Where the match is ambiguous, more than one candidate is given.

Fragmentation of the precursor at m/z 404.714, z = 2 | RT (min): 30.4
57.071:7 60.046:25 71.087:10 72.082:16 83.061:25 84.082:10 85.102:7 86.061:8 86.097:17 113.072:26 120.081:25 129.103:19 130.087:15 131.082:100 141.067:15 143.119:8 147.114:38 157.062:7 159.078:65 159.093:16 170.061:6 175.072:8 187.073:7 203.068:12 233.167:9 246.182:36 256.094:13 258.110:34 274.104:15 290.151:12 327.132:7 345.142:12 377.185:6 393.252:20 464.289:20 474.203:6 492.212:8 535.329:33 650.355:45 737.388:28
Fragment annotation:
| m/z | ion |
|---|---|
| 60.05 | immonium S |
| 72.08 | immonium V |
| 84.08 | immonium K-17 |
| 120.08 | immonium F |
| 129.10 | y_1-18 |
| 130.09 | y_1-17 |
| 131.08 | a_2 |
| 141.07 | b_2-18 |
| 147.11 | y_1 |
| 159.08 | b_2 |
| 175.07 | int SD-28 |
| 187.07 | int DA |
| 203.07 | int SD |
| 246.18 | y_2 |
| 256.09 | b_3-18 |
| 258.11 | int DAA |
| 274.10 | b_3 |
| 290.15 | int AAF |
| 327.13 | b_4-18 |
| 345.14 | b_4 |
| 393.25 | y_3 |
| 464.29 | y_4 |
| 535.33 | y_5 |
| 650.36 | y_6 |
| 737.39 | y_7 |
Putative IDs:
1) ASDAAFVK	very high, 99%
Mods: none; Molecular formula: C36H57N9O12; Backbone bonds with an ion: 7 of 7; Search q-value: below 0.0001; Order not shown by the fragments: none

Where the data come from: Enzyme used for proteolysis: trypsin. Instrument | Q Exactive.